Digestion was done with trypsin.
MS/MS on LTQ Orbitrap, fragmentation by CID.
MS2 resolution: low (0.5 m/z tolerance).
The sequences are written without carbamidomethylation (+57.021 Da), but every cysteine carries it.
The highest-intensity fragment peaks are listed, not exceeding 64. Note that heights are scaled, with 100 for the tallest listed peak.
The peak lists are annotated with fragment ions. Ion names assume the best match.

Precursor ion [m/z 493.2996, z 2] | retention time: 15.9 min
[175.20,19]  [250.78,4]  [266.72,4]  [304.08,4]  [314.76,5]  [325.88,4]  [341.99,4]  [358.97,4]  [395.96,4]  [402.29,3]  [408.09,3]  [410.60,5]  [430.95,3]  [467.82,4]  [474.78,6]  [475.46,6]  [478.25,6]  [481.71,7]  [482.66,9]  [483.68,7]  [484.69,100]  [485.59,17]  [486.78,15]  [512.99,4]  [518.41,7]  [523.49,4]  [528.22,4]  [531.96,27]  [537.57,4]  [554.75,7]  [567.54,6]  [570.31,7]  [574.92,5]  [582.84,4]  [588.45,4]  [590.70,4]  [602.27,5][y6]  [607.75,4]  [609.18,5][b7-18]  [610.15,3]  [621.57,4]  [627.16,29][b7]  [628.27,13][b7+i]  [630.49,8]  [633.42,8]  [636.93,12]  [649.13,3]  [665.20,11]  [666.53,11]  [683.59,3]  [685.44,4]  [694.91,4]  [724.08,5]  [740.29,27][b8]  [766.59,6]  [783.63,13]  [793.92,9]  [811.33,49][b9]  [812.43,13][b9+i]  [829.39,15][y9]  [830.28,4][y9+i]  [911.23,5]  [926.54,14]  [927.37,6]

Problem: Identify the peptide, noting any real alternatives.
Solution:
* RGAVGSVLAR: 98%

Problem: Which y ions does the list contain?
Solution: y6 and y9.

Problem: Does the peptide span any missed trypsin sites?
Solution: Missed after R1; count 1.

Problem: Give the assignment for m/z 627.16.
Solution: m/z: 627.16 | Ion: b7 | Description: the first 7 residues (RGAVGSV), charge 1+

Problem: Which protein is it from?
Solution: Collagenase-like PrtC family protease (C8U37_103152, A0A2T5IPL4), residues 130 to 139.